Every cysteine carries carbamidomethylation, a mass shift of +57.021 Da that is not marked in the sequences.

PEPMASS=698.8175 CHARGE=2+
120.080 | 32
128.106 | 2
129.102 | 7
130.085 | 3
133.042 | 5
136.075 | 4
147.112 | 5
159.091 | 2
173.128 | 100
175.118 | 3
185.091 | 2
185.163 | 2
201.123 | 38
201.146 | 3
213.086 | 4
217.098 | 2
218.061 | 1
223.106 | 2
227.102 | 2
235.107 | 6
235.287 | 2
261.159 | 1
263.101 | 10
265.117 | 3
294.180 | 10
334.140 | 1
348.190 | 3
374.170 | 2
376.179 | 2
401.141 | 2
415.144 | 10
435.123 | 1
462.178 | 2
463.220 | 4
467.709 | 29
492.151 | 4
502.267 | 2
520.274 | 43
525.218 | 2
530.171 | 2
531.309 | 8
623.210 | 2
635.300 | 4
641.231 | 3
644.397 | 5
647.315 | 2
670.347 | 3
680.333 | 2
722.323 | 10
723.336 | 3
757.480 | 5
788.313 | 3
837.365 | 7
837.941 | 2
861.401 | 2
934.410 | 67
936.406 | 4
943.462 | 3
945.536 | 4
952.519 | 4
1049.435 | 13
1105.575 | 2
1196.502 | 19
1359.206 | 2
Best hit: SIFDPDSDPEFK
How sure: high, 99%
Other possibilities: none close
PTMs: none; Formula: C63H89N13O23; Monoisotopic mass: 1395.6194 Da; Precursor error: +0.7 ppm; Share of listed intensity explained: 79%; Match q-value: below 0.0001; Taxon: Caenorhabditis elegans; Measured neutral mass: 1395.620 Da
Marked peaks: a2 = 173.128; y8 = 934.410; y4 = 520.274; b2 = 201.123; F immonium = 120.080; y8++ = 467.709; y10 = 1196.502; y9 = 1049.435; y2 = 294.180; internal DPDS = 415.144; internal FD = 263.101; y1-H2O = 129.102; y7 = 837.365; internal FD-CO = 235.107; y1 = 147.112; internal DP = 213.086; b4 = 463.220; y5 = 635.300; y1-NH3 = 130.085; b3 = 348.190; y4-H2O = 502.267; internal PEF = 374.170; y9++ = 525.218; internal PE = 227.102; internal DP-CO = 185.091; internal IF = 261.159

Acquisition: The sample was obtained from Caenorhabditis elegans. The sample: material: embryos; treatment: heat stress (26 °C); extract: GFP-Trap immunoprecipitation. Digestion protease: trypsin. For these measurements the instrument was Orbitrap Exploris 480 and fragmentation was done by HCD.